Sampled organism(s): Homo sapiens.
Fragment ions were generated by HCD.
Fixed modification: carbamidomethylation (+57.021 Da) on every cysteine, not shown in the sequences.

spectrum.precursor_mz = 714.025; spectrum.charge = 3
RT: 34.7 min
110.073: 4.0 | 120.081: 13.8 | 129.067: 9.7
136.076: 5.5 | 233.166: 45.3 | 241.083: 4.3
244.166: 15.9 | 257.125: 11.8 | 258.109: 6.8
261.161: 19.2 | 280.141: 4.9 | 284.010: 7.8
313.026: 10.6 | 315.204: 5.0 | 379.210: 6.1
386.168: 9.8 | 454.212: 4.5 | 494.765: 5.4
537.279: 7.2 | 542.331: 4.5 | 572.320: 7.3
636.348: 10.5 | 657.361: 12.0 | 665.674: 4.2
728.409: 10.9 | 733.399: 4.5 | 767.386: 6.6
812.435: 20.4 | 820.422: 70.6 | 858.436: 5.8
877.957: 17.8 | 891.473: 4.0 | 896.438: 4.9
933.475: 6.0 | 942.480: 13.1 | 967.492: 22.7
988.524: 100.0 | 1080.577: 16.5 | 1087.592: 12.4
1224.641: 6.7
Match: GAQEMGTVAAHVPYGVAQTPR, 0.99
Modified residues: none | Elemental formula: C92H146N28O29S | Intensity explained: 48% | Bonds covered: 11 of 20 | Protein: Cytosolic 5'-nucleotidase 1A (NT5C1A, Q9BXI3) | Species: Homo sapiens | Precursor neutral mass: 2139.053 Da
Ion assignments: 988.52 (y9) | 812.44 (y16++) | 877.96 (y17++) | 942.48 (y18++) | 1087.59 (y10) | 257.13 (b3) | 728.41 (y7) | 386.17 (b4) | 129.07 (b2) | 572.32 (y5) | 258.11 (internal-QE) | 1224.64 (y11) | 379.21 (internal-VAAH) | 933.48 (y18-H2O++) | 136.08 (immonium Y) | 494.77 (y9++) | 280.14 (internal-AAH) | 733.40 (y14++) | 110.07 (immonium H) | 891.47 (y8)